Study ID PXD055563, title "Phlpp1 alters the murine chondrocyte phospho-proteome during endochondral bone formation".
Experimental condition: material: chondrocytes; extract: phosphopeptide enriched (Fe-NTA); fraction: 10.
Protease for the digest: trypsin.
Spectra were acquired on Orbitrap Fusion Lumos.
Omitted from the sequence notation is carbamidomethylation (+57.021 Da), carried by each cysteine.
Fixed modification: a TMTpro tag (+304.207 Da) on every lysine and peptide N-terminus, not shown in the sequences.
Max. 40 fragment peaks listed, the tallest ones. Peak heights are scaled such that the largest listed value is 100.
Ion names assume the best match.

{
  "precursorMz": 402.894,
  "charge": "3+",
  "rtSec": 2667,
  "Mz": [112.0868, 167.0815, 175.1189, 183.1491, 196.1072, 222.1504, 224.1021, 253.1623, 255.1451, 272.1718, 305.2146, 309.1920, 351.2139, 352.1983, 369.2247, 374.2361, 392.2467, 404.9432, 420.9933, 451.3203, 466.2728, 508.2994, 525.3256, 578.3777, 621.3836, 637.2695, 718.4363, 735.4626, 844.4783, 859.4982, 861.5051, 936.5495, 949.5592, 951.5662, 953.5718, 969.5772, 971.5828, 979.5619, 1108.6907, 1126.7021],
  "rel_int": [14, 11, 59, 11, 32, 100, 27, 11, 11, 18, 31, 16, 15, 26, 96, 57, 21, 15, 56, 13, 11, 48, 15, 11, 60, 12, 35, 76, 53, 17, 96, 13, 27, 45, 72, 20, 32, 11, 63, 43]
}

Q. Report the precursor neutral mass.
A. The neutral mass is 1205.660 Da, from (m/z − 1.00728) × 3.

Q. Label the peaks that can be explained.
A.
175.1189: y1 +R
272.1718: y2 +P
369.2247: y3 +P
525.3256: y4 +R
735.4626: y6 +PL
255.1451: y2-NH3
351.2139: y3-H2O
352.1983: y3-NH3
508.2994: y4-NH3
621.3836: y5-NH3
718.4363: y6-NH3
112.0868: immonium R-NH3
305.2146: whole tag

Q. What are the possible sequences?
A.
#1 S(ph)PLRPPR - secure, 99%

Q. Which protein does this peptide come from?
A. Cyclin-dependent kinase 11B (Cdk11b, P24788), residues 234 to 240.

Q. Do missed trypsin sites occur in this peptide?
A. No missed sites.

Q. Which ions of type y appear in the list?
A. y1, y2, y3, y4 and y6.

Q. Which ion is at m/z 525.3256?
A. The ion observed at m/z 525.3256 is y4. It represents the last 4 residues (RPPR), charge 1+.